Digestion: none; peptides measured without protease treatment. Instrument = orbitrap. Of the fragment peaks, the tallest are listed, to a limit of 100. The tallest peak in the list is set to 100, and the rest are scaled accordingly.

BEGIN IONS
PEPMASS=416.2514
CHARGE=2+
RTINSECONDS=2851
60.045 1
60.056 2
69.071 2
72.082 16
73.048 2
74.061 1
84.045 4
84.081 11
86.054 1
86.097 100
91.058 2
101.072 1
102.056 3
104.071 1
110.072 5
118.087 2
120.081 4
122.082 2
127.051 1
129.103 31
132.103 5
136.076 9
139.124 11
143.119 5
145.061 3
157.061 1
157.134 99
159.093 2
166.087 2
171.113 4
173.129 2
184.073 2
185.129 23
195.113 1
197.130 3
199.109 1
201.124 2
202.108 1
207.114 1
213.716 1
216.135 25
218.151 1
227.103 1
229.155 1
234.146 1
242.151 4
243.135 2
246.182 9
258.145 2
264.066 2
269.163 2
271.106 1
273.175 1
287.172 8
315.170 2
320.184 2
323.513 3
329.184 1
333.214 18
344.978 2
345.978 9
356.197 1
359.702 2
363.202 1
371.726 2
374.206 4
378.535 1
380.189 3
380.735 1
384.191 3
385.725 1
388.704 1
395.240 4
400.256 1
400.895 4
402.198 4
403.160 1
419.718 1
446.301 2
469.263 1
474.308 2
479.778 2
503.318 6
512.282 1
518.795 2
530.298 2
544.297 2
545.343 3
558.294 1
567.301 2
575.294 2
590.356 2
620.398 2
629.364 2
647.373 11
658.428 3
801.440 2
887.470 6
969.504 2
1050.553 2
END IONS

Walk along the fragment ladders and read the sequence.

The precursor, m/z 416.2514 with charge state 2+, has neutral mass 830.488 Da.

y series (read from the C-terminus; start 19.018, water plus a proton):
y1 118.087: +99.069 = V
y2 246.182: +128.095 = K
y3 333.214: +87.032 = S
y4 446.301: +113.087 = L/I
y5 503.318: +57.017 = G
y6 590.356: +87.038 = S
y7 647.373: +57.017 = G
From the end of the y ladder to the whole peptide (MH+): 184.12 = perhaps A + L/I (order unknown)

From the N-terminus, the b series, with one proton (1.007) as its origin:
b2 185.129: +184.122 = perhaps A + L/I (order unknown)
b3 242.151: +57.022 = G
b4 329.184: +87.033 = S

Combined: [gap 184.122]GSGLSKV. These steps give only the mass of each gap. Mass does not tell L from I, so L stands for either.

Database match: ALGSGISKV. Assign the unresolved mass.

Gap 184.122 -> AL (184.121)
Whole peptide: calculated 830.486 Da, measured 830.488.

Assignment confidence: firm, 99%
Assignments: [(86.097, "Imm-L/I"), (157.134, "a2"), (216.135, "int SK"), (185.129, "b2"), (333.214, "y3"), (72.082, "Imm-V"), (647.373, "y7"), (84.081, "Imm-K-NH3"), (246.182, "y2"), (287.172, "y6-NH3++"), (503.318, "y5"), (143.119, "int LG-CO"), (171.113, "int LG"), (242.151, "b3"), (145.061, "int GS"), (590.356, "y6"), (371.726, "y8-H2O++"), (315.170, "int LGSG"), (118.087, "y1"), (446.301, "y4"), (258.145, "int LGS"), (201.124, "int IS"), (629.364, "y7-H2O"), (173.129, "int IS-CO"), (380.735, "y8++"), (229.155, "y2-NH3"), (60.045, "Imm-S"), (329.184, "b4"), (127.051, "int GS-H2O")]